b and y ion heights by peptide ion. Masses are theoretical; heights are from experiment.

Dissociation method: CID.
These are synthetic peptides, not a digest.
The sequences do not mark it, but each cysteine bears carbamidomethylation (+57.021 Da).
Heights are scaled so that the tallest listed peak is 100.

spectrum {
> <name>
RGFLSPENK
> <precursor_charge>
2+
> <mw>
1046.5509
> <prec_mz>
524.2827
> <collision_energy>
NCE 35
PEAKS
244.1292; 11 = y_4++
261.1557; 37 = y_2
361.1983; 2 = b_3
446.2322; 4 = y_8++
451.2299; 1 = b_8++
474.2823; 17 = b_4
487.2511; 19 = y_4
561.3143; 48 = b_5
574.2831; 6 = y_5
658.3671; 1 = b_6
787.4097; 100 = b_7
891.4570; 3 = y_8
901.4526; 26 = b_8
}

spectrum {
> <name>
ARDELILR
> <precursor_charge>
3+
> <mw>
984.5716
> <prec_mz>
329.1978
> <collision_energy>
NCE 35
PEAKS
144.6051; 4 = y_2++
175.1190; 6 = y_1
201.1472; 31 = y_3++
236.6112; 8 = b_4++
257.6892; 8 = y_4++
288.2030; 83 = y_2
293.1532; 51 = b_5++
343.1725; 2 = b_3
349.6952; 80 = b_6++
379.7240; 2 = y_6++
401.2871; 100 = y_3
406.2372; 35 = b_7++
457.7745; 7 = y_7++
472.2150; 25 = b_4
514.3712; 4 = y_4
585.2991; 59 = b_5
}

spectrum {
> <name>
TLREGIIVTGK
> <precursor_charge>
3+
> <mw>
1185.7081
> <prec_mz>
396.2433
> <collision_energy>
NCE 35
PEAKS
147.1128; 2 = y_1
186.1237; 4 = b_3++
202.6288; 13 = y_4++
204.1343; 11 = y_2
215.1390; 7 = b_2
250.6450; 6 = b_4++
259.1708; 60 = y_5++
279.1557; 2 = b_5++
305.1819; 57 = y_3
315.7129; 3 = y_6++
335.6978; 41 = b_6++
371.2401; 16 = b_3
404.2504; 100 = y_4
441.7740; 6 = b_8++
486.7955; 49 = y_9++
492.2979; 5 = b_9++
500.2827; 3 = b_4
517.3344; 84 = y_5
543.3375; 9 = y_10++
557.3042; 9 = b_5
630.4185; 1 = y_6
670.3882; 73 = b_6
783.4723; 12 = b_7
}

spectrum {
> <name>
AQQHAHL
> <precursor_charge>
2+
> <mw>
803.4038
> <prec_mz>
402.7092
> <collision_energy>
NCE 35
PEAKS
132.1019; 3 = y_1
200.1030; 40 = b_2
269.1608; 15 = y_2
303.1613; 3 = y_5++
328.1616; 19 = b_3
337.1619; 100 = b_6++
340.1979; 22 = y_3
367.1906; 12 = y_6++
465.2205; 14 = b_4
477.2568; 31 = y_4
536.2576; 7 = b_5
605.3154; 62 = y_5
673.3165; 14 = b_6
}

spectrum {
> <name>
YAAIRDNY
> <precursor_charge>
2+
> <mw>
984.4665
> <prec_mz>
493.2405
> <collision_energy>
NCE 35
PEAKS
182.0812; 4 = y_1
235.1077; 43 = b_2
296.1241; 2 = y_2
306.1448; 17 = b_3
376.1903; 5 = y_6++
402.7036; 6 = b_7++
411.1510; 3 = y_3
411.7089; 2 = y_7++
419.2289; 10 = b_4
567.2521; 23 = y_4
575.3300; 4 = b_5
680.3362; 24 = y_5
690.3569; 3 = b_6
751.3734; 100 = y_6
804.3999; 10 = b_7
822.4105; 8 = y_7
}